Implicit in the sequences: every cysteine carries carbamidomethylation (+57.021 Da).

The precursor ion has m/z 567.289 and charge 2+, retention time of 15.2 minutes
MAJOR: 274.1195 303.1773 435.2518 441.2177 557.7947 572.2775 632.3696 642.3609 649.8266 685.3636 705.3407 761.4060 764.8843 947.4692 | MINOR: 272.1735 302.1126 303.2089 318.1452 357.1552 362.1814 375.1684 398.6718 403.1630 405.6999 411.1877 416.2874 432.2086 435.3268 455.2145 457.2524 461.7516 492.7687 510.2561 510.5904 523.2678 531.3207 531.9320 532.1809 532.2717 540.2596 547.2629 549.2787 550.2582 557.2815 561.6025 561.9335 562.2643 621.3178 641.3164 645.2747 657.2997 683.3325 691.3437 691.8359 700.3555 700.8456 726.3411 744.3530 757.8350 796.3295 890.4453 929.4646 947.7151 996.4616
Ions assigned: y(4) at 416.2874, y(5) at 531.3207, y(6) at 632.3696, y(7) at 761.4060, y(8) at 890.4453, y(9) at 947.4692, y(9)-H2O at 929.4646
Shortlist:
1) SVGEETDIVGK | firm
Chemical formula: C47H80N12O20
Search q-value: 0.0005
From protein: Histidine--tRNA ligase (hisS, Q1D613)
Organism: Myxococcus xanthus
Neutral mass: 1132.563 Da
Residues whose order the peaks leave open: S1-V2, I8-K11

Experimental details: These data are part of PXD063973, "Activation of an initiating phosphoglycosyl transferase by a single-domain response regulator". Sample species: Myxococcus xanthus DK 1622. Sample conditions: strain: DK1622 background; material: cells. Digestion protease: trypsin. Spectra were recorded on Orbitrap Exploris 480 using HCD fragmentation.